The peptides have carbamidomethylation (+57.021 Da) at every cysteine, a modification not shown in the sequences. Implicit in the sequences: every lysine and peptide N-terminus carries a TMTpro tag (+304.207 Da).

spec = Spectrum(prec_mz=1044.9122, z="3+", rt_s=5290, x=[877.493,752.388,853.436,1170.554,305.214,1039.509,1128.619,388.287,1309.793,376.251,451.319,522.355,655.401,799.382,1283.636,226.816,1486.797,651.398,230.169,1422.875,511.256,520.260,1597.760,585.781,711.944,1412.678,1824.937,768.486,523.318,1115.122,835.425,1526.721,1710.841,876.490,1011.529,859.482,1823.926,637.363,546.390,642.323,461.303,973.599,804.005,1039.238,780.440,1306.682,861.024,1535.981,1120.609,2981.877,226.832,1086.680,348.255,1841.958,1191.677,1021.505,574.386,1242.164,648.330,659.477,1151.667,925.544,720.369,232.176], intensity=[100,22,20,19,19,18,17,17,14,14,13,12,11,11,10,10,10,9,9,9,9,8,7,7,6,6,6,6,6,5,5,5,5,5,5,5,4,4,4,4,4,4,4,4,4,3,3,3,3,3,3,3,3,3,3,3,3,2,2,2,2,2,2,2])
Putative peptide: AFNDTWMIENALLKPEEAK (99%)
Elemental formula: C124[13C]21H229N27[15N]6O40S | Calculated mass: 3131.7147 Da | Matched intensity: 73% | Bond coverage: 18 of 18 | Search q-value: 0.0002 | Protein match: Cystathionine beta-synthase (Bd3796, Q6MGX3) | Protein positions: 312-330 | Species: Bdellovibrio bacteriovorus | Residues whose order the peaks leave open: none
Peak identities: 877.493 y5; 752.388 b4; 853.436 b5; 1170.554 b7; 305.214 whole tag; 1039.509 b6; 1128.619 b14^2; 1309.793 y6; 376.251 b1; 451.319 y1; 522.355 y2; 655.401 y6^2; 1283.636 b8; 651.398 y3; 1422.875 y7; 1597.760 b11; 711.944 y7^2; 1412.678 b9; 1824.937 b13 iso1; 768.486 y8^2; 523.318 b2; 835.425 b5-H2O; 1526.721 b10; 1710.841 b12; 859.482 y5-H2O; 1823.926 b13; 637.363 b3; 546.390 int LK; 804.005 y9^2; 1039.238 precursor-NH3^3; 780.440 y4; 861.024 y10^2; 348.255 a1; 1021.505 b6-H2O; 659.477 int LLK; 925.544 y11^2

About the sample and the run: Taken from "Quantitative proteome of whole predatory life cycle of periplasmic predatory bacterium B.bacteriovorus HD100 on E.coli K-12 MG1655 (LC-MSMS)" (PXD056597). The origin of the sample is Bdellovibrio bacteriovorus HD100. Recorded for this sample: strain: HD100 and K-12 MG1655; material: cell pellet; genotype: wild type; medium: Ca/HEPES buffer. Digestion of the proteins employed trypsin. Instrument = Orbitrap Fusion Lumos.